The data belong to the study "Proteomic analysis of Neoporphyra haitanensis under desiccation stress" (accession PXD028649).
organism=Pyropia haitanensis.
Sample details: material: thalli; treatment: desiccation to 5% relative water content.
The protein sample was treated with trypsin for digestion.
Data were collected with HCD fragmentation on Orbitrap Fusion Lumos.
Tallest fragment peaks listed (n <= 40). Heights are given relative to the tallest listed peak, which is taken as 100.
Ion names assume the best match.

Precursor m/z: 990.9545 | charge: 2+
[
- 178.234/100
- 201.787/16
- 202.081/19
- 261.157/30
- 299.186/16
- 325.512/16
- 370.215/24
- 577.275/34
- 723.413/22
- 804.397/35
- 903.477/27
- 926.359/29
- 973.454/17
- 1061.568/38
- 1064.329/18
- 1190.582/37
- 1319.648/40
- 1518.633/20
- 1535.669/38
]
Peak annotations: 261.16 (y2), 577.28 (y5), 804.40 (y7), 903.48 (y8), 1190.58 (y11), 1319.65 (y12), 202.08 (internal SGG)
Putative peptide: LSGGMSEEEASVNLNAMNK - 90%
Modified residues: none
Theoretical neutral mass: 1979.8928 Da
Mass error: +0.8 ppm
Bond coverage: 6 of 18
Observed mass: 1979.894 Da
Order not shown by the fragments: L1-E7, E9-S11, N13-L14, N15-M17, N18-K19